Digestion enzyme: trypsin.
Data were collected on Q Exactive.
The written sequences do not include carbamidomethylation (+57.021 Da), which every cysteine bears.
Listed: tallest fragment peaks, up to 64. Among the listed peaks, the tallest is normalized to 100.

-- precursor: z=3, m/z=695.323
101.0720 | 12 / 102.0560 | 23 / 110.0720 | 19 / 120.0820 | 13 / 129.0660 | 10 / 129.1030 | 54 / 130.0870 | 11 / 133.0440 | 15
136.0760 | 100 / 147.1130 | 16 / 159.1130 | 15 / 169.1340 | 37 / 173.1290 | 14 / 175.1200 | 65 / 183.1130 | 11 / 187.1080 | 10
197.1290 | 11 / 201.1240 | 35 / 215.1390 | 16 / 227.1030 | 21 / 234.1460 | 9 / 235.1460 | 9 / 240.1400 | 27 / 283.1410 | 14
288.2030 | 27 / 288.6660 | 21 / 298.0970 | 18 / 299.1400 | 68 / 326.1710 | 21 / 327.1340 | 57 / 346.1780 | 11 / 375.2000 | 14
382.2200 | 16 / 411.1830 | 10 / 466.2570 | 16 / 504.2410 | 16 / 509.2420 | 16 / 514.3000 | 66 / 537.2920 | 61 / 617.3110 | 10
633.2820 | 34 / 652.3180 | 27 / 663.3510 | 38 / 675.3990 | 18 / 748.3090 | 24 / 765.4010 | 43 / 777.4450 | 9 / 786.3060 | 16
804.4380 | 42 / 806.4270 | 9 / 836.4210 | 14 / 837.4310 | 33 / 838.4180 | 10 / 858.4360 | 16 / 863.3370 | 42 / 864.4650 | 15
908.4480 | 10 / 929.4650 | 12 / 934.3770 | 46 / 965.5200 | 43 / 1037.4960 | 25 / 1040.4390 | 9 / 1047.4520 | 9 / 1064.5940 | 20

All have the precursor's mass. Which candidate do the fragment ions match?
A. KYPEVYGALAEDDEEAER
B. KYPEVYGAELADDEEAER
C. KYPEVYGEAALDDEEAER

B
b and y ions matched in the spectrum: 7 for A, 10 for B and 8 for C.

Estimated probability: 0.99
Annotation: [(102.06, "imm. E"), (136.08, "imm. Y"), (175.12, "y1"), (326.17, "int. PEV"), (375.20, "y3"), (504.24, "y4"), (633.28, "y5"), (748.31, "y6"), (863.34, "y7"), (908.45, "b8"), (934.38, "y8"), (1037.50, "b9"), (1047.45, "y9")]